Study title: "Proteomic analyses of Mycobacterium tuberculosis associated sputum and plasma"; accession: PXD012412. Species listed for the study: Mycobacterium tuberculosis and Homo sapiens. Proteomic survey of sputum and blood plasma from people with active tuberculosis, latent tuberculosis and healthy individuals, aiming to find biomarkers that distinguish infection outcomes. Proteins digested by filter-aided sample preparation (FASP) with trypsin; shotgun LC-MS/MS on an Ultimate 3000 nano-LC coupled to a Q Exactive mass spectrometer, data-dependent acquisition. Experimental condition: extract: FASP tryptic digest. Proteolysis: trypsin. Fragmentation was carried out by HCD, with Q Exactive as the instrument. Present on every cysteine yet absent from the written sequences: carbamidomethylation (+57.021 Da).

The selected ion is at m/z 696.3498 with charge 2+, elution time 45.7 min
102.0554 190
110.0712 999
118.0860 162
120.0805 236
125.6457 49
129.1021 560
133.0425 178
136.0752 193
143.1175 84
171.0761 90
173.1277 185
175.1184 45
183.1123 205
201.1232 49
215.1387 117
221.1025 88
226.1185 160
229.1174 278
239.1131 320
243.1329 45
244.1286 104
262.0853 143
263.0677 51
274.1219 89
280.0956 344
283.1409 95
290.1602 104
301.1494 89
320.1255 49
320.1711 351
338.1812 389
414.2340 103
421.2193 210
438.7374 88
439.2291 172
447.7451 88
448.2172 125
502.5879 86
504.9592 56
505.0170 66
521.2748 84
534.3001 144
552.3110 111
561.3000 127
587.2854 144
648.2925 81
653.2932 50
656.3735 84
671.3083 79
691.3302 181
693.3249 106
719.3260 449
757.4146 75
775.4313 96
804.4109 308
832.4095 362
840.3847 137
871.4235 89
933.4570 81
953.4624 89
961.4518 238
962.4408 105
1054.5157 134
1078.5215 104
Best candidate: SLHTLFGDKLCT
Confidence: almost certain, 99%
Mods: only the fixed ones
Elemental formula: C61H98N16O19S
Monoisotopic mass: 1390.6915 Da
Mass error: -4.6 ppm
Intensity explained: 55%
Bonds covered: 7 of 11
Source protein: Albumin (ALB, P02768)
Species: Homo sapiens
Neutral mass: 1390.685 Da
Peaks accounted for:
102.0554 190 y1-H2O+
110.0712 999 immonium H
118.0860 162 unassigned
120.0805 236 immonium F
125.6457 49 unassigned
129.1021 560 unassigned
133.0425 178 immonium C(cam)
136.0752 193 unassigned
143.1175 84 unassigned
171.0761 90 unassigned
173.1277 185 a2+
175.1184 45 unassigned
183.1123 205 b2-H2O+
201.1232 49 b2+
215.1387 117 internal-TL
221.1025 88 internal-HT-H2O
226.1185 160 unassigned
229.1174 278 unassigned
239.1131 320 internal-HT
243.1329 45 unassigned
244.1286 104 internal-DK
262.0853 143 y2-H2O+
263.0677 51 unassigned
274.1219 89 internal-LC
280.0956 344 y2+
283.1409 95 unassigned
290.1602 104 unassigned
301.1494 89 internal-GDK
320.1255 49 internal-FGD
320.1711 351 b3-H2O+
338.1812 389 b3+
414.2340 103 internal-GDKL
421.2193 210 b4-H2O+
438.7374 88 unassigned
439.2291 172 b4+
447.7451 88 unassigned
448.2172 125 internal-FGDK
502.5879 86 unassigned
504.9592 56 unassigned
505.0170 66 unassigned
521.2748 84 y4+
534.3001 144 b5-H2O+
552.3110 111 b5+
561.3000 127 unassigned
587.2854 144 y10-H2O++
648.2925 81 unassigned
653.2932 50 unassigned
656.3735 84 unassigned
671.3083 79 unassigned
691.3302 181 unassigned
693.3249 106 y6+
719.3260 449 unassigned
757.4146 75 unassigned
775.4313 96 unassigned
804.4109 308 unassigned
832.4095 362 unassigned
840.3847 137 y7+
871.4235 89 b8+
933.4570 81 unassigned
953.4624 89 y8+
961.4518 238 unassigned
962.4408 105 unassigned
1054.5157 134 y9+
1078.5215 104 unassigned